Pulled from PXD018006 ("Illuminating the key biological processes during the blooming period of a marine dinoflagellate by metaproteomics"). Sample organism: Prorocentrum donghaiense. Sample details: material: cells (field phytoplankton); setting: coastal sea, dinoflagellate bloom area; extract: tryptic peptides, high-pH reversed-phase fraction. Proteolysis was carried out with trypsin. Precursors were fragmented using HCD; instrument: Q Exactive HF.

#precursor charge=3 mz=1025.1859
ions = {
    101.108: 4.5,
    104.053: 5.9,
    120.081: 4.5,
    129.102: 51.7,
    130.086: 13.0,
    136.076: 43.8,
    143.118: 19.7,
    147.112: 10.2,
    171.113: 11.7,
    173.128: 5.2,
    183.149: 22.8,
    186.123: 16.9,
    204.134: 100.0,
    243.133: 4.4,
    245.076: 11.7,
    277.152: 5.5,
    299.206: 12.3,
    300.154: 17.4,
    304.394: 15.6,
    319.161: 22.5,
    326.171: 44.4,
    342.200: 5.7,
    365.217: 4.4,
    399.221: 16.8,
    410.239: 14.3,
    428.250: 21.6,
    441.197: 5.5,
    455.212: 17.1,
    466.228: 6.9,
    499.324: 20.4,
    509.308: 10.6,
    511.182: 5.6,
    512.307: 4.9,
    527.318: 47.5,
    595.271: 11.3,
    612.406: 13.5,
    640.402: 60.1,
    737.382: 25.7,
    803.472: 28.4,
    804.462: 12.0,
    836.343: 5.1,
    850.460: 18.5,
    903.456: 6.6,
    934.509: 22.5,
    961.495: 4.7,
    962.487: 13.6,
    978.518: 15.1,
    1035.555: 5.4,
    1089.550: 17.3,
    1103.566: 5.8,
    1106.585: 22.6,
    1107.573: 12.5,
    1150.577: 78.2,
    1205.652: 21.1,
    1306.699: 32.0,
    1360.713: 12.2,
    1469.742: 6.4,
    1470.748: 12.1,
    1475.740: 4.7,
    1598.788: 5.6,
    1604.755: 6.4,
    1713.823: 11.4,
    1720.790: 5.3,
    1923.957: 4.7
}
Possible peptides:
1) KGLEVLYMTDPIDEYTVQQLK(me)EFDGK | 0.85
Precursor error: -0.2 ppm | Share of listed intensity explained: 89% | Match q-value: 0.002 | Neutral mass: 3072.536 Da
Matched peaks: [(101.108, "a1"), (104.053, "imm. M"), (120.081, "imm. F"), (129.102, "y1-H2O"), (130.086, "y1-NH3"), (136.076, "imm. Y"), (143.118, "int GL-CO"), (147.112, "y1"), (171.113, "int GL"), (186.123, "b2"), (204.134, "y2"), (243.133, "int LE"), (245.076, "int DE"), (277.152, "int LY"), (299.206, "b3"), (300.154, "int GLE"), (319.161, "y3"), (326.171, "int DPI"), (342.200, "int LEV"), (399.221, "int GLEV"), (410.239, "b4-H2O"), (428.250, "b4"), (441.197, "int DPID"), (455.212, "int PIDE"), (466.228, "y4"), (499.324, "a5"), (509.308, "b5-H2O"), (511.182, "int YMTD"), (527.318, "b5"), (595.271, "y5"), (612.406, "a6"), (640.402, "b6"), (737.382, "y6"), (803.472, "b7"), (850.460, "y7"), (934.509, "b8"), (961.495, "y8-NH3"), (962.487, "y16^2"), (978.518, "y8"), (1035.555, "b9"), (1089.550, "y9-NH3"), (1106.585, "y9"), (1150.577, "b10"), (1205.652, "y10"), (1306.699, "y11"), (1360.713, "b12"), (1469.742, "y12"), (1475.740, "b13"), (1598.788, "y13"), (1713.823, "y14"), (1923.957, "y16")]